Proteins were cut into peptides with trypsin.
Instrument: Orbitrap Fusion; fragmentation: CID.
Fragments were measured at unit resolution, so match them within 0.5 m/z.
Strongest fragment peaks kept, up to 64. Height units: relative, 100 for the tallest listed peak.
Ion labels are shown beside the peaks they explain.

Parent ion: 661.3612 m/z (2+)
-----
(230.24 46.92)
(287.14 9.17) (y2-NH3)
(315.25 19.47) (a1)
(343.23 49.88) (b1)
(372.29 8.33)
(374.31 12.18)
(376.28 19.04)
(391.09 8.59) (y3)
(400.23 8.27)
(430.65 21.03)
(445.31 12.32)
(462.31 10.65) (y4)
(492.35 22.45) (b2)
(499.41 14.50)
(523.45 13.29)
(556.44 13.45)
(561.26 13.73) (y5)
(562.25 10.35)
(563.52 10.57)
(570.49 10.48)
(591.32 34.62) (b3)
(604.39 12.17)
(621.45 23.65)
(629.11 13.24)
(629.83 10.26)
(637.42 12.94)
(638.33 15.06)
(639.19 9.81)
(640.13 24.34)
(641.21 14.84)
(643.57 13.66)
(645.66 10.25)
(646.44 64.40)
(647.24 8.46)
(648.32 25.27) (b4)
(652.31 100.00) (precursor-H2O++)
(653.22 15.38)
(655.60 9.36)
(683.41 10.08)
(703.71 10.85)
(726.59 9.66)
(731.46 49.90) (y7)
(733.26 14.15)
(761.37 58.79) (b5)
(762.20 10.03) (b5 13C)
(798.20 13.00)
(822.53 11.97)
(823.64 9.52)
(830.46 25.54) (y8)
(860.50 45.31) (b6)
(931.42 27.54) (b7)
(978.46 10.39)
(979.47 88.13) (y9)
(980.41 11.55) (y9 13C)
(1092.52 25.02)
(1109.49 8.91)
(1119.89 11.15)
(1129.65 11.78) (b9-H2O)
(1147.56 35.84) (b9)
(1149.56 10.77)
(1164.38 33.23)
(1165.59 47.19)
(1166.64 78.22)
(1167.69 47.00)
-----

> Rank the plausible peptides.
(tmt)-LC(mmts)VGIVASER
Certainty: 0.99

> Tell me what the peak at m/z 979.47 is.
m/z 979.47 is identified as y9, representing the last 9 residues (CVGIVASER), charge 1+.

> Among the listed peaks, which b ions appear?
b1, b2, b3, b4, b5, b6, b7 and b9.

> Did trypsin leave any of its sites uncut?
It has none.

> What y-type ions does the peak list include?
y3, y4, y5, y7, y8 and y9.